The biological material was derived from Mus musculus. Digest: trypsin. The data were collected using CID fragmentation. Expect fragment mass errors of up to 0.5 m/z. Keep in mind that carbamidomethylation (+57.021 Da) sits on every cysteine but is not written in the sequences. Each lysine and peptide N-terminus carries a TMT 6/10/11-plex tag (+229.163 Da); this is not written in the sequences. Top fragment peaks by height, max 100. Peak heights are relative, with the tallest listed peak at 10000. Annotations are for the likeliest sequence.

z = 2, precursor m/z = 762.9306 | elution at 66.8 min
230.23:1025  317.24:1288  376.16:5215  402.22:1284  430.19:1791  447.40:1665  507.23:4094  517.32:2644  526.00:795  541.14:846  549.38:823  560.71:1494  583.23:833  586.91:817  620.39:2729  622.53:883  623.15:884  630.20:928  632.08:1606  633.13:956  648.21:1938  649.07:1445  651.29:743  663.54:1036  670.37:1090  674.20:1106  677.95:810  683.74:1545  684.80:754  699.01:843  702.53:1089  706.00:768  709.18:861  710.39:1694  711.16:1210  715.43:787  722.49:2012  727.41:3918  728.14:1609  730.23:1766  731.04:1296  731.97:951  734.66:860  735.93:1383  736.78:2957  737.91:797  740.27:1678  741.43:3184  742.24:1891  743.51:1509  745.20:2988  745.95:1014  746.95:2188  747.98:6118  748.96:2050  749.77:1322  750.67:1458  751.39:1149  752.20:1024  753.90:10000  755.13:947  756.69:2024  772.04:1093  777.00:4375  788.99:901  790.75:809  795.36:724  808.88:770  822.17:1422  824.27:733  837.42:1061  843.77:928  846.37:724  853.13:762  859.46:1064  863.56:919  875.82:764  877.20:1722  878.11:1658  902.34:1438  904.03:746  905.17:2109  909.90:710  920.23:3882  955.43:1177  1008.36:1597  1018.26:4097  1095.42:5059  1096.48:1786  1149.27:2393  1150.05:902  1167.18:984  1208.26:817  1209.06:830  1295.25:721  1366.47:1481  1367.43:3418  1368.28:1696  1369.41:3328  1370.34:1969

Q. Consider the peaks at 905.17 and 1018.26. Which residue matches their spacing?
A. The distance between the peaks is 113.09, which fits the residue mass of leucine or isoleucine (L/I), 113.08.

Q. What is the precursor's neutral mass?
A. Computed: 1523.847 Da. Method: (m/z − 1.00728) × 2.

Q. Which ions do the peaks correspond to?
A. 376.16 y1 +K | 507.23 y2 +M | 620.39 y3 +L | 747.98 y4 +Q | 1008.36 y6 +ME | 1095.42 y7 +S | 317.24 b1 +S | 430.19 b2 +I | 517.32 b3 +S | 648.21 b4 +M | 905.17 b6 +EQ | 1018.26 b7 +L | 1149.27 b8 +M | 630.20 b4-18 | 402.22 a2 | 753.90 prec-18^2 | 748.96 y4 isotope | 1096.48 y7 isotope

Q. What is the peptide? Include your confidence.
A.
* SISMEQLMK (prob. 99%)

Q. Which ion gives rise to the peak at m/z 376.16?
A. You are looking at y1 at m/z 376.16, which corresponds to the last residue (K), charge 1+.

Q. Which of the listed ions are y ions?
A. y1, y2, y3, y4, y6 and y7.

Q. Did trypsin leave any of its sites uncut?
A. No site was missed.

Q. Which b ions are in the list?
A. b1, b2, b3, b4, b6, b7 and b8.